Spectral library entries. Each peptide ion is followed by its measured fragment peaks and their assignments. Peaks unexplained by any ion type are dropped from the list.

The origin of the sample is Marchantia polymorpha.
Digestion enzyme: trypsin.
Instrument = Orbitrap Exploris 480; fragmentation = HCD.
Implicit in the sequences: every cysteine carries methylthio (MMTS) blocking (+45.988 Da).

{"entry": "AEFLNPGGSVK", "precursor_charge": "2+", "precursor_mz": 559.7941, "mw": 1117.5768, "data": [[120.08, 75, "immonium F"], [129.10, 10, "y1-H2O"], [130.09, 5, "y1-NH3"], [147.11, 12, "y1"], [155.08, 13, "int PG"], [159.11, 4, "int SV-CO"], [173.09, 55, "a2"], [187.11, 2, "int SV"], [201.09, 63, "b2"], [212.10, 7, "int NP"], [228.13, 5, "int LN"], [233.16, 23, "int FL-CO"], [246.18, 2, "y2"], [249.12, 3, "int EF-CO"], [261.16, 11, "int FL"], [272.66, 2, "y6++"], [277.12, 2, "int EF"], [299.13, 8, "int PGGS"], [320.16, 2, "a3"], [330.14, 3, "b3-H2O"], [333.21, 5, "y3"], [348.15, 24, "b3"], [375.20, 6, "int FLN"], [390.20, 2, "int EFL"], [390.23, 8, "y4"], [398.20, 6, "int PGGSV"], [447.26, 10, "y5"], [526.30, 7, "y6-H2O"], [544.31, 100, "y6"], [640.34, 4, "y7-H2O"], [641.33, 4, "y7-NH3"], [658.35, 53, "y7"], [771.43, 31, "y8"], [918.50, 33, "y9"], [1029.53, 2, "y10-H2O"]]}
Estimated confidence: very strong

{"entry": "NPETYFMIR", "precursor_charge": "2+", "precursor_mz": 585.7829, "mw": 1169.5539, "data": [[120.08, 73, "immonium F"], [136.08, 34, "immonium Y"], [158.09, 6, "y1-NH3"], [175.12, 54, "y1"], [184.11, 11, "a2"], [195.08, 32, "b2-NH3"], [199.11, 23, "int PE-CO"], [212.10, 18, "b2"], [227.10, 24, "int PE"], [271.18, 8, "y2-NH3"], [288.20, 17, "y2"], [324.12, 20, "b3-NH3"], [328.15, 8, "int PET"], [341.15, 13, "b3"], [419.24, 39, "y3"], [425.17, 7, "b4-NH3"], [519.76, 10, "y8-H2O++"], [528.76, 7, "y8++"], [549.28, 6, "y4-NH3"], [566.31, 94, "y4"], [729.37, 69, "y5"], [830.42, 100, "y6"], [941.45, 22, "y7-H2O"], [959.46, 47, "y7"], [1056.52, 14, "y8"]]}
Estimated confidence: very strong

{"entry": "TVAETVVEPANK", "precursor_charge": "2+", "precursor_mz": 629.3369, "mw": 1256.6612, "data": [[129.10, 8, "y1-H2O"], [130.09, 2, "y1-NH3"], [141.10, 1, "int PA-CO"], [143.12, 1, "int VA-CO"], [147.11, 3, "y1"], [169.10, 4, "int PA"], [171.11, 2, "int VA"], [173.09, 5, "int AE-CO"], [173.13, 100, "a2"], [183.11, 2, "b2-H2O"], [201.09, 10, "int AE"], [201.12, 44, "b2"], [213.09, 2, "int ET-H2O"], [229.12, 2, "int VE"], [231.10, 1, "int ET"], [244.13, 2, "y2-NH3"], [254.15, 1, "b3-H2O"], [261.16, 9, "y2"], [272.16, 10, "b3"], [283.14, 5, "int PAN"], [284.12, 7, "int AET-H2O"], [300.15, 2, "int VAE"], [300.19, 2, "int TVV"], [302.13, 7, "int AET"], [312.16, 3, "int ETV-H2O"], [330.17, 1, "int ETV"], [332.19, 3, "y3"], [373.21, 2, "a4"], [383.19, 6, "b4-H2O"], [401.20, 6, "b4"], [411.23, 3, "y4-H2O"], [412.22, 6, "y4-NH3"], [429.24, 63, "y4"], [484.24, 3, "b5-H2O"], [502.25, 1, "b5"], [520.27, 1, "y10-H2O++"], [540.28, 10, "y5-H2O"], [558.29, 11, "y5"], [583.31, 2, "b6-H2O"], [657.36, 20, "y6"], [756.42, 10, "y7"], [857.47, 17, "y8"], [968.51, 2, "y9-H2O"], [986.51, 8, "y9"], [1039.54, 2, "y10-H2O"], [1057.55, 23, "y10"]]}
Estimated confidence: very strong